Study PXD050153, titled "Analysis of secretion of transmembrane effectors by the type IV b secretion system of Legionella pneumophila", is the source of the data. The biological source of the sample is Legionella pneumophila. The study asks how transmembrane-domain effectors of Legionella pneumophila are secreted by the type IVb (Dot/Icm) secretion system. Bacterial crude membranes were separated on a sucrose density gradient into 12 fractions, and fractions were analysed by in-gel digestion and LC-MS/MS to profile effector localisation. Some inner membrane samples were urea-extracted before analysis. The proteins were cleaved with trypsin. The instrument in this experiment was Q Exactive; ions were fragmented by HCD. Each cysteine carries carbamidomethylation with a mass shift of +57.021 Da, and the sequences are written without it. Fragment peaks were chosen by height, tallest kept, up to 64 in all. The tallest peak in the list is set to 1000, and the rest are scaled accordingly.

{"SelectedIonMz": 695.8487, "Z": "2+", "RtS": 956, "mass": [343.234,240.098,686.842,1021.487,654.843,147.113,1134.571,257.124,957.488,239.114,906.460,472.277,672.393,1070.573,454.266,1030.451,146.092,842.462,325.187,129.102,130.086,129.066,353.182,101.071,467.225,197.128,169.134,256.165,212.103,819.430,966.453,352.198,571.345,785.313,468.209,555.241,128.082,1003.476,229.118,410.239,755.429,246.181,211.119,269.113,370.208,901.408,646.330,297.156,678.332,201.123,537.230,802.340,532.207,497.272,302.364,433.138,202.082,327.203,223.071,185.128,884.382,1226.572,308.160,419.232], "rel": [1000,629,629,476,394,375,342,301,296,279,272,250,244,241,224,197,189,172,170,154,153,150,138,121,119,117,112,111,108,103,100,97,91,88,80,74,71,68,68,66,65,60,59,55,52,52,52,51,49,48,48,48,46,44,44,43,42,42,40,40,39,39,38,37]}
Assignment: QQLDSM(+15.99)TVEPVK
ID confidence: 0.50
Other possibilities: QQIDSM(+15.99)TVEPVK 0.50
Identified fragments, assuming the first: 101.071 (a1+), 129.102 (y1-H2O+), 130.086 (y1-NH3+), 147.113 (y1+), 169.134 (internal-PV-CO), 197.128 (internal-PV), 201.123 (internal-TV), 229.118 (internal-LD), 239.114 (b2-H2O+), 240.098 (b2-NH3+), 246.181 (y2+), 257.124 (b2+), 343.234 (y3+), 352.198 (b3-H2O+), 353.182 (b3-NH3+), 370.208 (b3+), 454.266 (y4-H2O+), 467.225 (b4-H2O+), 468.209 (b4-NH3+), 472.277 (y4+), 555.241 (b5-NH3+), 571.345 (y5+), 672.393 (y6+), 686.842 (parent-H2O++), 755.429 (y7-CH4SO+), 802.340 (b7-H2O+), 819.430 (y7+), 842.462 (y8-CH4SO+), 901.408 (b8-H2O+), 906.460 (y8+), 957.488 (y9-CH4SO+), 1003.476 (y9-H2O+), 1021.487 (y9+), 1030.451 (b9-H2O+), 1070.573 (y10-CH4SO+), 1134.571 (y10+), 1226.572 (b11-H2O+)